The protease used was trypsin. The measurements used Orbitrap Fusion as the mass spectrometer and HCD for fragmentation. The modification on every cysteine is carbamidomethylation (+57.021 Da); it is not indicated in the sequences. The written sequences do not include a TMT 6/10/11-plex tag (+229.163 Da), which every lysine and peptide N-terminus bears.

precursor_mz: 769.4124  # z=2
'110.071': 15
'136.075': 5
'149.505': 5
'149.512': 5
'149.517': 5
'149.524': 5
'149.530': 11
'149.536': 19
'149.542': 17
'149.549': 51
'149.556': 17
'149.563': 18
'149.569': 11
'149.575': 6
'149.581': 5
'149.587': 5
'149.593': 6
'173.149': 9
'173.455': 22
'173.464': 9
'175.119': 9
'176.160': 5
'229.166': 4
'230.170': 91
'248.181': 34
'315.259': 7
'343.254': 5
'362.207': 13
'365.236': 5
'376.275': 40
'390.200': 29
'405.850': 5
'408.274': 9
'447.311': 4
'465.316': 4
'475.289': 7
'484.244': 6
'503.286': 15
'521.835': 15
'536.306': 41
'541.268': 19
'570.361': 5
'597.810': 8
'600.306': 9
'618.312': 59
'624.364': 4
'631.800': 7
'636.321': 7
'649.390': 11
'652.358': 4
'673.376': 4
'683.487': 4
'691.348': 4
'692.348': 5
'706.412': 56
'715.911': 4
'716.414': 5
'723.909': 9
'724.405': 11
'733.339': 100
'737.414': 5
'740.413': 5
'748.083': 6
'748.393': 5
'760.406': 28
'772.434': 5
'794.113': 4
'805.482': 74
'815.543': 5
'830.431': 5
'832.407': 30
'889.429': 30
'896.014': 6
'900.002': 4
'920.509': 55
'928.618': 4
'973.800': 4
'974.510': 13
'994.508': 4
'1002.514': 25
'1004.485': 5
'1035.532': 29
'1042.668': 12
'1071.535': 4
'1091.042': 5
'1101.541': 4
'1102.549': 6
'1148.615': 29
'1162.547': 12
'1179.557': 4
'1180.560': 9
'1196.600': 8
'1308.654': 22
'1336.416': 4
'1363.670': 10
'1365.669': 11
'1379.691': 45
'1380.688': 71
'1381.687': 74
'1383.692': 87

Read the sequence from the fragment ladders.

Precursor m/z 769.4124 at 2+ works out to 1536.810 Da neutral mass.

We read the y series from the C-terminus, starting from water plus a proton (19.018):
y1 376.275: +357.257 = K(+229.16)
y2 536.306: +160.031 = C(+57.02)
y3 649.390: +113.084 = L/I
y4 706.412: +57.022 = G
y5 805.482: +99.070 = V
y6 920.509: +115.027 = D
y7 1035.532: +115.023 = perhaps D
y8 1148.615: +113.083 = L/I
Gap between the last y ion and the whole peptide (MH+): 389.20 = C(+57.02) with the terminal +229.16

We read the b series from the N-terminus, starting from a proton (1.007):
b1 390.200: +389.193 = C(+57.02) with the terminal +229.16
b2 503.286: +113.086 = L/I
b3 618.312: +115.026 = perhaps D
b4 733.339: +115.027 = D
b5 832.407: +99.068 = V
b6 889.429: +57.022 = G
b7 1002.514: +113.085 = L/I
b8 1162.547: +160.033 = C(+57.02)
Last b ion to whole peptide (MH+, less water): 357.26 = K(+229.16)

From these steps alone: CL<gap 115.026>DVGLCK. L is written for L/I.

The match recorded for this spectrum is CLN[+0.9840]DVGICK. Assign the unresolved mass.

Gap 115.026 -> N[+0.9840] (115.027)
Its calculated mass is 1536.805 Da, and the precursor gives 1536.810.

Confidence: 99%
Labelled peaks: b4 at 733.339, intact tag at 230.170, y5 at 805.482, b3 at 618.312, y4 at 706.412, y6 at 920.509, y2 at 536.306, y1 at 376.275, b5 at 832.407, b6 at 889.429, y8 at 1148.615, y7 at 1035.532, b1 at 390.200, precursor-H2O^2 at 760.406, b7 at 1002.514, b2 at 503.286, a1 at 362.207, b8 at 1162.547, y3 at 649.390, b3-H2O at 600.306, a2 at 475.289